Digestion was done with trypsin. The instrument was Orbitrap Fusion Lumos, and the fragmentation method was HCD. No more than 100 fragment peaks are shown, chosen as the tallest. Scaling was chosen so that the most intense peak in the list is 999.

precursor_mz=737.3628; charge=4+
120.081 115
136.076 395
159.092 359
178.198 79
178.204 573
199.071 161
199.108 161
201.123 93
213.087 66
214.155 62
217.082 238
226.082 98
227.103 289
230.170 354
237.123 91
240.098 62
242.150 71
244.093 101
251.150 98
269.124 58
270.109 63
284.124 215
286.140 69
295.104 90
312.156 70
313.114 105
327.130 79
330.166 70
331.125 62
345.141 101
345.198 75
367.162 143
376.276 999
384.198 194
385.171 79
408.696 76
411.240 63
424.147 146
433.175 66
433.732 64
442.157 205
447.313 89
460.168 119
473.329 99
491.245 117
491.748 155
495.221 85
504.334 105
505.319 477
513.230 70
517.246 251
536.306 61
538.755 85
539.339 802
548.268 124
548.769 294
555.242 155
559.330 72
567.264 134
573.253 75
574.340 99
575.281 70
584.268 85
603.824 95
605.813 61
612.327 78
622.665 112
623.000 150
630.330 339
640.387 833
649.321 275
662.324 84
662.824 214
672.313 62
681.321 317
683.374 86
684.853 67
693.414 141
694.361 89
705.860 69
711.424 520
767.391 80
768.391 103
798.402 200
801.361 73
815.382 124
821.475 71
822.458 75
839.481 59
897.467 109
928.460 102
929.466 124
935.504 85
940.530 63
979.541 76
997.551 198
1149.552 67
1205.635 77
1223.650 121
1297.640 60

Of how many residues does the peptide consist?
A total of 24 residues.

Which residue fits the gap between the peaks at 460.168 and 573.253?
The gap comes to 113.085. The residue that fits is leucine or isoleucine (L/I), residue mass 113.084.

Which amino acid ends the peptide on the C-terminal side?
K, lysine.

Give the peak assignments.
m/z 376.276: y1 +K[TMT6plex]
m/z 539.339: y2 +Y
m/z 640.387: y3 +T
m/z 711.424: y4 +A
m/z 839.481: y5 +Q
m/z 940.530: y6 +T
m/z 997.551: y7 +G
m/z 1223.650: y9 +PE
m/z 612.327: y9 2+
m/z 244.093: b2 +EN
m/z 331.125: b3 +S
m/z 460.168: b4 +E
m/z 573.253: b5 +I
m/z 693.414: y4-H2O
m/z 821.475: y5-H2O
m/z 822.458: y5-NH3
m/z 411.240: y5-H2O 2+
m/z 979.541: y7-H2O
m/z 1205.635: y9-H2O
m/z 684.853: y10-H2O 2+
m/z 226.082: b2-H2O
m/z 313.114: b3-H2O
m/z 442.157: b4-H2O
m/z 555.242: b5-H2O
m/z 284.124: internal PEG
m/z 312.156: internal SEI-H2O
m/z 327.130: internal SEQ-H2O
m/z 330.166: internal SEI
m/z 345.141: internal SEQ
m/z 385.171: internal PEGT
m/z 513.230: internal PEGTQ
m/z 584.268: internal PEGTQA
m/z 136.076: immonium Y
m/z 159.092: immonium W
m/z 230.170: whole tag

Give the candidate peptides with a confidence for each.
{"ENSEILSGSWSEQLYPEGTQATYK[TMT6plex]": "99%"}

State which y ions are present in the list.
y1, y2, y3, y4, y5, y6, y7 and y9.